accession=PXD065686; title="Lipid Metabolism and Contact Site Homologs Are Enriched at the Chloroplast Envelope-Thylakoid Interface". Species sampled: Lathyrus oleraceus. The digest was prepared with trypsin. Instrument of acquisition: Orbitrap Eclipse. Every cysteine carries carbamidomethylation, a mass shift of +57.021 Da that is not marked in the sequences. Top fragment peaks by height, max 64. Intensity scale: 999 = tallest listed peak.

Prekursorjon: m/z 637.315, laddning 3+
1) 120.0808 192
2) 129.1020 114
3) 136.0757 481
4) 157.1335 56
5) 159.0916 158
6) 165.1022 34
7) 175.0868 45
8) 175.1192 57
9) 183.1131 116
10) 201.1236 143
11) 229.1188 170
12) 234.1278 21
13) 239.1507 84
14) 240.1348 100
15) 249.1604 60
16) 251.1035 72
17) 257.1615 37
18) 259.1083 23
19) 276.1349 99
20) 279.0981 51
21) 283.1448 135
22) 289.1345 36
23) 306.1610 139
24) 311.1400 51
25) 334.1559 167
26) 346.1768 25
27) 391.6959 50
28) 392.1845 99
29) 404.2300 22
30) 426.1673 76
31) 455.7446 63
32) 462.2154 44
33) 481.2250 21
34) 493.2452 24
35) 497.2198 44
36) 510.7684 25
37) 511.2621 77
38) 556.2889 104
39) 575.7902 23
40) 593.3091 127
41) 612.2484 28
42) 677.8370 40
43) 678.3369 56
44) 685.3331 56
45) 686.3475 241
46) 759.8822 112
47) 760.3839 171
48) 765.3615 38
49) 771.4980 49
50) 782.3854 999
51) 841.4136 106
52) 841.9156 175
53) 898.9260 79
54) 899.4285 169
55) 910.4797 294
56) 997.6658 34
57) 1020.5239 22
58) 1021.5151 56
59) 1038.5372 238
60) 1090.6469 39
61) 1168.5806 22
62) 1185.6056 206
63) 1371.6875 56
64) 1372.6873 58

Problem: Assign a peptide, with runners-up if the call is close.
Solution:
1) LDYFWFQKPESFFR (confidence 99%)

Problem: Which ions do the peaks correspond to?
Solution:
* 782.3854 = y6
* 136.0757 = imm. Y
* 910.4797 = y7
* 686.3475 = y10++
* 1038.5372 = y8
* 1185.6056 = y9
* 120.0808 = imm. F
* 841.9156 = y12++ M+1
* 760.3839 = y11++ M+1
* 229.1188 = b2
* 899.4285 = y13++ M+1
* 334.1559 = int(FW)
* 159.0916 = imm. W
* 201.1236 = a2
* 306.1610 = int(FW-CO)
* 283.1448 = int(YF-CO)
* 593.3091 = y9++
* 759.8822 = y11++
* 841.4136 = y12++
* 556.2889 = y4
* 276.1349 = int(FQ)
* 392.1845 = b3
* 898.9260 = y13++
* 511.2621 = y8-NH3++
* 426.1673 = int(DYF)
* 251.1035 = int(DY-CO)
* 455.7446 = y7++
* 1372.6873 = y10 M+1
* 175.1192 = y1
* 685.3331 = y5
* 1371.6875 = y10
* 1021.5151 = y8-NH3
* 311.1400 = int(YF)
* 279.0981 = int(DY)
* 391.6959 = y6++
* 497.2198 = int(YFW)
* 462.2154 = int(WFQ)
* 765.3615 = y6-NH3
* 257.1615 = int(QK)
* 612.2484 = int(DYFW)
* 510.7684 = y8-H2O++
* 404.2300 = int(FQK)
* 1168.5806 = y9-NH3
* 1020.5239 = y8-H2O
* 481.2250 = int(FWF)

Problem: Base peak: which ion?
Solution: m/z 782.3854 is assigned as y6, that is, the last 6 residues (PESFFR), charge 1+.